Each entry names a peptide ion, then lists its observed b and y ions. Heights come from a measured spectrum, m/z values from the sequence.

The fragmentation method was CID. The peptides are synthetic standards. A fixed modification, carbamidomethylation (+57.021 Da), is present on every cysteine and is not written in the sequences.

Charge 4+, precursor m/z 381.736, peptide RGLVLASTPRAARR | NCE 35
mass = 111.078; relInt = 1; assignment = y2 3+
mass = 158.436; relInt = 1; assignment = y4 3+
mass = 164.111; relInt = 1; assignment = b3 2+
mass = 166.114; relInt = 1; assignment = y2 2+
mass = 175.119; relInt = 6; assignment = y1
mass = 210.470; relInt = 1; assignment = y5 3+
mass = 213.645; relInt = 1; assignment = b4 2+
mass = 214.130; relInt = 1; assignment = b2
mass = 237.151; relInt = 1; assignment = y4 2+
mass = 242.821; relInt = 1; assignment = y6 3+
mass = 270.187; relInt = 4; assignment = b5 2+
mass = 276.503; relInt = 2; assignment = y7 3+
mass = 305.705; relInt = 14; assignment = b6 2+
mass = 315.201; relInt = 1; assignment = y5 2+
mass = 327.214; relInt = 17; assignment = b3
mass = 329.193; relInt = 29; assignment = y9 3+
mass = 331.220; relInt = 2; assignment = y2
mass = 349.221; relInt = 2; assignment = b7 2+
mass = 351.217; relInt = 1; assignment = b10 3+
mass = 363.728; relInt = 17; assignment = y6 2+
mass = 366.888; relInt = 15; assignment = y10 3+
mass = 398.575; relInt = 6; assignment = b12 3+
mass = 399.745; relInt = 2; assignment = b8 2+
mass = 402.257; relInt = 1; assignment = y3
mass = 414.252; relInt = 11; assignment = y7 2+
mass = 426.282; relInt = 66; assignment = b4
mass = 437.605; relInt = 2; assignment = y12 3+
mass = 450.609; relInt = 6; assignment = b13 3+
mass = 456.613; relInt = 3; assignment = y13 3+
mass = 457.768; relInt = 100; assignment = y8 2+
mass = 473.294; relInt = 1; assignment = y4
mass = 493.286; relInt = 88; assignment = y9 2+
mass = 526.322; relInt = 1; assignment = b10 2+
mass = 539.366; relInt = 26; assignment = b5
mass = 549.828; relInt = 22; assignment = y10 2+
mass = 597.359; relInt = 1; assignment = b12 2+
mass = 599.362; relInt = 1; assignment = y11 2+
mass = 610.404; relInt = 4; assignment = b6
mass = 629.395; relInt = 1; assignment = y5
mass = 655.904; relInt = 1; assignment = y12 2+
mass = 675.410; relInt = 1; assignment = b13 2+
mass = 684.415; relInt = 1; assignment = y13 2+
mass = 697.436; relInt = 1; assignment = b7
mass = 798.483; relInt = 1; assignment = b8

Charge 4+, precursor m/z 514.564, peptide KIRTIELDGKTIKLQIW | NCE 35
mass = 167.117; relInt = 1; assignment = b4 3+
mass = 205.097; relInt = 52; assignment = y1
mass = 242.186; relInt = 4; assignment = b2
mass = 250.171; relInt = 1; assignment = b4 2+
mass = 306.713; relInt = 2; assignment = b5 2+
mass = 318.181; relInt = 12; assignment = y2
mass = 323.862; relInt = 2; assignment = b8 3+
mass = 342.870; relInt = 2; assignment = b9 3+
mass = 344.213; relInt = 2; assignment = y5 2+
mass = 362.894; relInt = 5; assignment = y9 3+
mass = 371.235; relInt = 5; assignment = b6 2+
mass = 385.568; relInt = 5; assignment = b10 3+
mass = 398.287; relInt = 10; assignment = b3
mass = 401.236; relInt = 8; assignment = y10 3+
mass = 419.250; relInt = 6; assignment = b11 3+
mass = 427.777; relInt = 15; assignment = b7 2+
mass = 446.240; relInt = 6; assignment = y3
mass = 451.279; relInt = 16; assignment = y7 2+
mass = 456.945; relInt = 24; assignment = b12 3+
mass = 485.290; relInt = 100; assignment = b8 2+
mass = 499.335; relInt = 28; assignment = b4
mass = 499.643; relInt = 23; assignment = b13 3+
mass = 519.640; relInt = 2; assignment = y13 3+
mass = 537.338; relInt = 8; assignment = b14 3+
mass = 543.837; relInt = 44; assignment = y9 2+
mass = 553.322; relInt = 4; assignment = y14 3+
mass = 559.324; relInt = 7; assignment = y4
mass = 577.848; relInt = 34; assignment = b10 2+
mass = 601.351; relInt = 7; assignment = y10 2+
mass = 605.356; relInt = 3; assignment = y15 3+
mass = 612.419; relInt = 91; assignment = b5
mass = 628.372; relInt = 6; assignment = b11 2+
mass = 643.051; relInt = 39; assignment = y16 3+
mass = 657.893; relInt = 30; assignment = y11 2+
mass = 684.914; relInt = 21; assignment = b12 2+
mass = 687.419; relInt = 14; assignment = y5
mass = 722.414; relInt = 5; assignment = y12 2+
mass = 741.462; relInt = 5; assignment = b6
mass = 748.962; relInt = 4; assignment = b13 2+
mass = 778.956; relInt = 2; assignment = y13 2+
mass = 800.503; relInt = 10; assignment = y6
mass = 805.504; relInt = 5; assignment = b14 2+
mass = 829.480; relInt = 2; assignment = y14 2+
mass = 854.546; relInt = 2; assignment = b7
mass = 869.533; relInt = 3; assignment = b15 2+
mass = 901.551; relInt = 10; assignment = y7
mass = 907.530; relInt = 1; assignment = y15 2+
mass = 926.075; relInt = 1; assignment = b16 2+
mass = 969.573; relInt = 3; assignment = b8
mass = 1026.594; relInt = 1; assignment = b9
mass = 1029.646; relInt = 1; assignment = y8
mass = 1201.694; relInt = 1; assignment = y10

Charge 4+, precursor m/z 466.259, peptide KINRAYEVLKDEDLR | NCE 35
mass = 144.605; relInt = 1; assignment = y2 2+
mass = 171.448; relInt = 1; assignment = b4 3+
mass = 175.119; relInt = 4; assignment = y1
mass = 195.127; relInt = 1; assignment = b5 3+
mass = 202.119; relInt = 1; assignment = y3 2+
mass = 242.186; relInt = 1; assignment = b2
mass = 256.669; relInt = 1; assignment = b4 2+
mass = 259.136; relInt = 1; assignment = y6 3+
mass = 266.640; relInt = 1; assignment = y4 2+
mass = 288.203; relInt = 82; assignment = y2
mass = 292.187; relInt = 1; assignment = b5 2+
mass = 324.153; relInt = 3; assignment = y5 2+
mass = 325.519; relInt = 1; assignment = b8 3+
mass = 356.229; relInt = 1; assignment = b3
mass = 363.213; relInt = 1; assignment = b9 3+
mass = 373.719; relInt = 1; assignment = b6 2+
mass = 388.201; relInt = 4; assignment = y6 2+
mass = 403.230; relInt = 7; assignment = y3
mass = 438.240; relInt = 12; assignment = b7 2+
mass = 444.743; relInt = 10; assignment = y7 2+
mass = 450.902; relInt = 1; assignment = y11 3+
mass = 487.775; relInt = 10; assignment = b8 2+
mass = 494.277; relInt = 3; assignment = y8 2+
mass = 502.935; relInt = 1; assignment = y12 3+
mass = 512.330; relInt = 1; assignment = b4
mass = 525.611; relInt = 100; assignment = b13 3+
mass = 532.273; relInt = 7; assignment = y4
mass = 540.950; relInt = 32; assignment = y13 3+
mass = 544.317; relInt = 13; assignment = b9 2+
mass = 558.798; relInt = 4; assignment = y9 2+
mass = 563.305; relInt = 1; assignment = b14 3+
mass = 578.644; relInt = 79; assignment = y14 3+
mass = 583.367; relInt = 1; assignment = b5
mass = 608.364; relInt = 4; assignment = b10 2+
mass = 640.330; relInt = 2; assignment = y10 2+
mass = 647.299; relInt = 17; assignment = y5
mass = 665.878; relInt = 2; assignment = b11 2+
mass = 675.849; relInt = 1; assignment = y11 2+
mass = 730.399; relInt = 1; assignment = b12 2+
mass = 746.431; relInt = 1; assignment = b6
mass = 753.899; relInt = 1; assignment = y12 2+
mass = 775.394; relInt = 3; assignment = y6
mass = 787.912; relInt = 1; assignment = b13 2+
mass = 844.454; relInt = 1; assignment = b14 2+
mass = 867.463; relInt = 1; assignment = y14 2+
mass = 875.473; relInt = 1; assignment = b7
mass = 888.479; relInt = 1; assignment = y7
mass = 974.542; relInt = 1; assignment = b8
mass = 987.547; relInt = 1; assignment = y8
mass = 1087.626; relInt = 1; assignment = b9
mass = 1116.589; relInt = 1; assignment = y9
mass = 1215.721; relInt = 1; assignment = b10
mass = 1330.748; relInt = 1; assignment = b11

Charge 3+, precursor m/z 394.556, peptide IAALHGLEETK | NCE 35
mass = 147.113; relInt = 1; assignment = y1
mass = 185.128; relInt = 8; assignment = b2
mass = 248.160; relInt = 7; assignment = y2
mass = 253.626; relInt = 2; assignment = y4 2+
mass = 253.658; relInt = 2; assignment = b5 2+
mass = 256.166; relInt = 1; assignment = b3
mass = 282.169; relInt = 1; assignment = b6 2+
mass = 338.679; relInt = 1; assignment = y6 2+
mass = 338.711; relInt = 1; assignment = b7 2+
mass = 369.250; relInt = 1; assignment = b4
mass = 377.203; relInt = 1; assignment = y3
mass = 403.232; relInt = 1; assignment = b8 2+
mass = 467.753; relInt = 5; assignment = b9 2+
mass = 499.269; relInt = 100; assignment = y9 2+
mass = 506.246; relInt = 1; assignment = y4
mass = 506.309; relInt = 1; assignment = b5
mass = 563.330; relInt = 1; assignment = b6
mass = 619.330; relInt = 1; assignment = y5
mass = 676.351; relInt = 3; assignment = y6
mass = 676.414; relInt = 3; assignment = b7
mass = 805.457; relInt = 1; assignment = b8
mass = 813.410; relInt = 1; assignment = y7
mass = 926.494; relInt = 1; assignment = y8
mass = 934.499; relInt = 1; assignment = b9

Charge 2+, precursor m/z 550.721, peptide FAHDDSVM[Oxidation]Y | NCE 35
mass = 182.081; relInt = 16; assignment = y1
mass = 219.113; relInt = 1; assignment = b2
mass = 236.103; relInt = 1; assignment = b4 2+
mass = 329.117; relInt = 49; assignment = y2
mass = 337.132; relInt = 1; assignment = b6 2+
mass = 356.172; relInt = 1; assignment = b3
mass = 386.667; relInt = 3; assignment = b7 2+
mass = 428.185; relInt = 25; assignment = y3
mass = 441.669; relInt = 1; assignment = y7 2+
mass = 460.184; relInt = 100; assignment = b8 2+
mass = 471.199; relInt = 2; assignment = b4
mass = 477.187; relInt = 1; assignment = y8 2+
mass = 515.217; relInt = 3; assignment = y4
mass = 586.226; relInt = 4; assignment = b5
mass = 630.244; relInt = 1; assignment = y5
mass = 673.258; relInt = 4; assignment = b6
mass = 745.271; relInt = 1; assignment = y6
mass = 772.326; relInt = 67; assignment = b7
mass = 882.330; relInt = 1; assignment = y7
mass = 919.361; relInt = 57; assignment = b8
mass = 953.367; relInt = 1; assignment = y8

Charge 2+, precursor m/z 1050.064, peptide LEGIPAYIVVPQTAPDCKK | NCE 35
mass = 300.155; relInt = 1; assignment = b3
mass = 413.239; relInt = 2; assignment = b4
mass = 435.238; relInt = 7; assignment = y3
mass = 510.292; relInt = 1; assignment = b5
mass = 522.761; relInt = 1; assignment = y9 2+
mass = 550.265; relInt = 1; assignment = y4
mass = 572.295; relInt = 1; assignment = y10 2+
mass = 581.329; relInt = 1; assignment = b6
mass = 647.318; relInt = 23; assignment = y5
mass = 678.371; relInt = 1; assignment = y12 2+
mass = 718.355; relInt = 7; assignment = y6
mass = 744.393; relInt = 10; assignment = b7
mass = 759.903; relInt = 2; assignment = y13 2+
mass = 795.421; relInt = 1; assignment = y14 2+
mass = 819.403; relInt = 7; assignment = y7
mass = 843.948; relInt = 100; assignment = y15 2+
mass = 857.477; relInt = 5; assignment = b8
mass = 900.490; relInt = 4; assignment = y16 2+
mass = 929.001; relInt = 16; assignment = y17 2+
mass = 947.461; relInt = 1; assignment = y8
mass = 956.545; relInt = 8; assignment = b9
mass = 977.011; relInt = 2; assignment = b18 2+
mass = 993.522; relInt = 2; assignment = y18 2+
mass = 1044.514; relInt = 2; assignment = y9
mass = 1055.614; relInt = 2; assignment = b10
mass = 1143.583; relInt = 30; assignment = y10
mass = 1152.666; relInt = 1; assignment = b11
mass = 1242.651; relInt = 28; assignment = y11
mass = 1280.725; relInt = 1; assignment = b12
mass = 1355.735; relInt = 18; assignment = y12
mass = 1381.773; relInt = 1; assignment = b13
mass = 1452.810; relInt = 4; assignment = b14
mass = 1518.798; relInt = 6; assignment = y13
mass = 1549.862; relInt = 1; assignment = b15
mass = 1589.836; relInt = 2; assignment = y14
mass = 1664.889; relInt = 2; assignment = b16
mass = 1686.888; relInt = 33; assignment = y15
mass = 1799.972; relInt = 1; assignment = y16
mass = 1824.920; relInt = 1; assignment = b17
mass = 1856.994; relInt = 1; assignment = y17
mass = 1953.015; relInt = 1; assignment = b18

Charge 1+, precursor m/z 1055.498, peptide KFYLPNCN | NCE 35
mass = 293.091; relInt = 1; assignment = y2
mass = 407.134; relInt = 3; assignment = y3
mass = 439.234; relInt = 1; assignment = b3
mass = 504.187; relInt = 100; assignment = y4
mass = 552.318; relInt = 36; assignment = b4
mass = 617.271; relInt = 26; assignment = y5
mass = 649.371; relInt = 4; assignment = b5
mass = 763.414; relInt = 10; assignment = b6
mass = 780.334; relInt = 7; assignment = y6
mass = 923.444; relInt = 53; assignment = b7
mass = 927.403; relInt = 9; assignment = y7

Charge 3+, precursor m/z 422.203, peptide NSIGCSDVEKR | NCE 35
mass = 152.111; relInt = 1; assignment = y2 2+
mass = 175.119; relInt = 3; assignment = y1
mass = 202.082; relInt = 12; assignment = b2
mass = 266.166; relInt = 4; assignment = y4 2+
mass = 303.214; relInt = 2; assignment = y2
mass = 315.166; relInt = 15; assignment = b3
mass = 323.680; relInt = 1; assignment = y5 2+
mass = 372.188; relInt = 4; assignment = b4
mass = 432.257; relInt = 2; assignment = y3
mass = 447.211; relInt = 5; assignment = y7 2+
mass = 475.722; relInt = 100; assignment = y8 2+
mass = 531.325; relInt = 3; assignment = y4
mass = 532.218; relInt = 59; assignment = b5
mass = 532.264; relInt = 59; assignment = y9 2+
mass = 545.745; relInt = 2; assignment = b10 2+
mass = 575.780; relInt = 16; assignment = y10 2+
mass = 619.250; relInt = 1; assignment = b6
mass = 646.352; relInt = 1; assignment = y5
mass = 733.384; relInt = 1; assignment = y6
mass = 734.277; relInt = 1; assignment = b7
mass = 893.415; relInt = 1; assignment = y7
mass = 962.388; relInt = 1; assignment = b9

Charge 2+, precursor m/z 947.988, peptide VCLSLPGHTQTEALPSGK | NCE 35
mass = 291.166; relInt = 1; assignment = y3
mass = 373.190; relInt = 2; assignment = b3
mass = 388.219; relInt = 27; assignment = y4
mass = 460.222; relInt = 2; assignment = b4
mass = 483.247; relInt = 1; assignment = b9 2+
mass = 501.303; relInt = 5; assignment = y5
mass = 516.272; relInt = 1; assignment = y10 2+
mass = 547.277; relInt = 1; assignment = b10 2+
mass = 572.340; relInt = 5; assignment = y6
mass = 573.307; relInt = 6; assignment = b5
mass = 613.312; relInt = 1; assignment = y12 2+
mass = 661.839; relInt = 17; assignment = y13 2+
mass = 662.322; relInt = 17; assignment = b12 2+
mass = 670.359; relInt = 1; assignment = b6
mass = 697.840; relInt = 1; assignment = b13 2+
mass = 701.383; relInt = 3; assignment = y7
mass = 718.381; relInt = 6; assignment = y14 2+
mass = 727.381; relInt = 2; assignment = b7
mass = 754.382; relInt = 1; assignment = b14 2+
mass = 761.897; relInt = 5; assignment = y15 2+
mass = 802.430; relInt = 4; assignment = y8
mass = 818.439; relInt = 8; assignment = y16 2+
mass = 846.425; relInt = 2; assignment = b16 2+
mass = 864.440; relInt = 5; assignment = b8
mass = 874.935; relInt = 1; assignment = b17 2+
mass = 898.454; relInt = 4; assignment = y17 2+
mass = 930.489; relInt = 21; assignment = y9
mass = 965.487; relInt = 2; assignment = b9
mass = 1031.537; relInt = 9; assignment = y10
mass = 1093.546; relInt = 3; assignment = b10
mass = 1168.596; relInt = 7; assignment = y11
mass = 1194.594; relInt = 2; assignment = b11
mass = 1225.617; relInt = 4; assignment = y12
mass = 1322.670; relInt = 100; assignment = y13
mass = 1323.636; relInt = 56; assignment = b12
mass = 1394.673; relInt = 7; assignment = b13
mass = 1435.754; relInt = 4; assignment = y14
mass = 1507.757; relInt = 42; assignment = b14
mass = 1522.786; relInt = 4; assignment = y15
mass = 1604.810; relInt = 1; assignment = b15
mass = 1635.870; relInt = 1; assignment = y16
mass = 1691.842; relInt = 1; assignment = b16
mass = 1748.864; relInt = 1; assignment = b17

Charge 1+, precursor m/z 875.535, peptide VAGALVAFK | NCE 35
mass = 294.181; relInt = 12; assignment = y2
mass = 299.171; relInt = 16; assignment = b4
mass = 365.218; relInt = 84; assignment = y3
mass = 412.255; relInt = 100; assignment = b5
mass = 464.287; relInt = 72; assignment = y4
mass = 511.324; relInt = 66; assignment = b6
mass = 577.371; relInt = 38; assignment = y5
mass = 582.361; relInt = 84; assignment = b7
mass = 648.408; relInt = 13; assignment = y6
mass = 705.429; relInt = 71; assignment = y7
mass = 729.429; relInt = 81; assignment = b8
mass = 776.466; relInt = 13; assignment = y8

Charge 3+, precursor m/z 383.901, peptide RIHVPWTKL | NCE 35
mass = 132.102; relInt = 1; assignment = y1
mass = 181.126; relInt = 1; assignment = y3 2+
mass = 204.129; relInt = 4; assignment = b3 2+
mass = 253.664; relInt = 16; assignment = b4 2+
mass = 260.197; relInt = 1; assignment = y2
mass = 270.192; relInt = 1; assignment = b2
mass = 274.166; relInt = 1; assignment = y4 2+
mass = 302.190; relInt = 2; assignment = b5 2+
mass = 322.692; relInt = 100; assignment = y5 2+
mass = 361.245; relInt = 3; assignment = y3
mass = 372.226; relInt = 7; assignment = y6 2+
mass = 395.230; relInt = 1; assignment = b6 2+
mass = 407.251; relInt = 42; assignment = b3
mass = 440.756; relInt = 1; assignment = y7 2+
mass = 445.753; relInt = 2; assignment = b7 2+
mass = 497.298; relInt = 1; assignment = y8 2+
mass = 506.320; relInt = 42; assignment = b4
mass = 509.801; relInt = 3; assignment = b8 2+
mass = 547.324; relInt = 4; assignment = y4
mass = 603.373; relInt = 1; assignment = b5
mass = 644.377; relInt = 27; assignment = y5
mass = 743.445; relInt = 1; assignment = y6
mass = 789.452; relInt = 1; assignment = b6
mass = 880.504; relInt = 1; assignment = y7
mass = 890.500; relInt = 1; assignment = b7

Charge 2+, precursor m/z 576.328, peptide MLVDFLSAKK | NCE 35
mass = 245.132; relInt = 31; assignment = b2
mass = 275.208; relInt = 2; assignment = y2
mass = 344.200; relInt = 7; assignment = b3
mass = 346.245; relInt = 2; assignment = y3
mass = 347.218; relInt = 3; assignment = y6 2+
mass = 404.732; relInt = 1; assignment = y7 2+
mass = 433.277; relInt = 14; assignment = y4
mass = 454.266; relInt = 40; assignment = y8 2+
mass = 459.227; relInt = 15; assignment = b4
mass = 503.276; relInt = 1; assignment = b9 2+
mass = 510.808; relInt = 23; assignment = y9 2+
mass = 546.361; relInt = 12; assignment = y5
mass = 606.296; relInt = 3; assignment = b5
mass = 693.429; relInt = 36; assignment = y6
mass = 719.380; relInt = 5; assignment = b6
mass = 806.412; relInt = 2; assignment = b7
mass = 808.456; relInt = 57; assignment = y7
mass = 877.449; relInt = 5; assignment = b8
mass = 907.525; relInt = 100; assignment = y8
mass = 1005.544; relInt = 4; assignment = b9
mass = 1020.609; relInt = 10; assignment = y9

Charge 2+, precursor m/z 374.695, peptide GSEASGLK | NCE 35
mass = 145.061; relInt = 28; assignment = b2
mass = 147.113; relInt = 12; assignment = y1
mass = 238.147; relInt = 1; assignment = y5 2+
mass = 260.197; relInt = 9; assignment = y2
mass = 274.103; relInt = 8; assignment = b3
mass = 302.669; relInt = 18; assignment = y6 2+
mass = 317.218; relInt = 16; assignment = y3
mass = 345.140; relInt = 16; assignment = b4
mass = 346.185; relInt = 100; assignment = y7 2+
mass = 404.250; relInt = 27; assignment = y4
mass = 432.173; relInt = 6; assignment = b5
mass = 475.287; relInt = 73; assignment = y5
mass = 489.194; relInt = 4; assignment = b6
mass = 602.278; relInt = 11; assignment = b7
mass = 604.330; relInt = 95; assignment = y6
mass = 691.362; relInt = 3; assignment = y7